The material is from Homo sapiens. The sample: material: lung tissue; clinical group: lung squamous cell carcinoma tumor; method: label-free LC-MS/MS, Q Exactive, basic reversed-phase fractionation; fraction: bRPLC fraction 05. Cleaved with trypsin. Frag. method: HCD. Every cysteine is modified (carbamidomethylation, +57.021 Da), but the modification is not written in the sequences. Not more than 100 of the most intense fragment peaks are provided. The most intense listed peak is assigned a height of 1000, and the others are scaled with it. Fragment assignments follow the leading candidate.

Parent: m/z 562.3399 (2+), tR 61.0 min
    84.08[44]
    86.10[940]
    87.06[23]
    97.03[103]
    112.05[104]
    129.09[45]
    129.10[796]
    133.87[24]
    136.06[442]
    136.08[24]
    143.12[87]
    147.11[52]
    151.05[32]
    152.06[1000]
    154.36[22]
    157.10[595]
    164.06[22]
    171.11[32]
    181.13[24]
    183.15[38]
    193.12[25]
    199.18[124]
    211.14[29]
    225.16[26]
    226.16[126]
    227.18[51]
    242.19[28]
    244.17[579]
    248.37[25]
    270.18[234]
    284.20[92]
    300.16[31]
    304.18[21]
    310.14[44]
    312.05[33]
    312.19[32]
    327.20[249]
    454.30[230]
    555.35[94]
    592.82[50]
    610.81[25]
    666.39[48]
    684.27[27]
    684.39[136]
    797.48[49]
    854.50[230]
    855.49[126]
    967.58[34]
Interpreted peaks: 147.11 = y1 +K | 244.17 = y2 +P | 454.30 = y4 +PL | 555.35 = y5 +T | 684.39 = y6 +E | 797.48 = y7 +I | 854.50 = y8 +G | 967.58 = y9 +L | 157.10 = b1 +[Carbamyl]-L | 270.18 = b2 +L | 327.20 = b3 +G | 226.16 = y2-H2O | 129.10 = a1 | 242.19 = a2 | 143.12 = internal-LG-CO | 171.11 = internal-LG | 183.15 = internal-PL-CO | 211.14 = internal-PL | 284.20 = internal-LGI | 300.16 = internal-GIE | 312.19 = internal-TPL | 84.08 = immonium K-NH3 | 86.10 = immonium L/I
Putative IDs: {"[Carbamyl]-LLGIETPLPK": "99%"}
Explained intensity: 66%
Backbone bonds with an ion: 8 of 9
Source protein: Intercellular adhesion molecule 1 (ICAM1, P05362)
Organism: Homo sapiens
Measured neutral mass: 1122.665 Da